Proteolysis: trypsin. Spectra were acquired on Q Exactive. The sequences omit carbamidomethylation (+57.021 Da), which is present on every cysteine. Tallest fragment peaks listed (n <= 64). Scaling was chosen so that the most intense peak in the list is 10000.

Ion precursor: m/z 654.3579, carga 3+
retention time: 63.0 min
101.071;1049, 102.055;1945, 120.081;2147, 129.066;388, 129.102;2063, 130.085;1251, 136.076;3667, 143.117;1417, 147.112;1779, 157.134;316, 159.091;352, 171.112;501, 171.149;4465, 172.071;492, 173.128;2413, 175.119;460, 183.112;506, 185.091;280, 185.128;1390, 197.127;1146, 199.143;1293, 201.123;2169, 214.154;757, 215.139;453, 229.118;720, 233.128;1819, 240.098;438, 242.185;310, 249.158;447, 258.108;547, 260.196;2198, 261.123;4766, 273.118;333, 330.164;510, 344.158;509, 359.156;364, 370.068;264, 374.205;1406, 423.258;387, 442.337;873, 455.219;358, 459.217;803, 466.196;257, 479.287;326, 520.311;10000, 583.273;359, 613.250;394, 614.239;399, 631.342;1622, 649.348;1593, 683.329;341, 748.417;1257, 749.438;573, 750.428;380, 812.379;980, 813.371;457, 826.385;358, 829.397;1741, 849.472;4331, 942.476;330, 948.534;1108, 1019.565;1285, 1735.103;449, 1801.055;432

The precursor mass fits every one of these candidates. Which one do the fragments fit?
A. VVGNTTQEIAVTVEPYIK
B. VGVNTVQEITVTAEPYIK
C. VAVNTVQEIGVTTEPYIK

Option A. Matched b and y ion counts: 12 for A, 5 for B and 6 for C.

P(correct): 98%
Assignments: 101.071 immonium Q; 102.055 immonium E; 129.102 y1-H2O; 130.085 y1-NH3; 136.076 immonium Y; 143.117 int AV-CO; 147.112 y1; 157.134 int IA-CO; 171.112 int AV; 171.149 a2; 172.071 int GN; 173.128 int VT-CO; 183.112 int VT-H2O; 185.128 int IA; 199.143 b2; 201.123 int VT; 229.118 int VE; 233.128 int PY-CO; 240.098 int QE-H2O; 242.185 y2-H2O; 258.108 int QE; 260.196 y2; 261.123 int PY; 273.118 int GNT; 330.164 int TVE; 359.156 int TQE; 374.205 int PYI; 423.258 y3; 520.311 y4; 631.342 y5-H2O; 649.348 y5; 683.329 b7-NH3; 748.417 y6; 812.379 b8-NH3; 829.397 b8; 849.472 y7; 942.476 b9; 948.534 y8; 1019.565 y9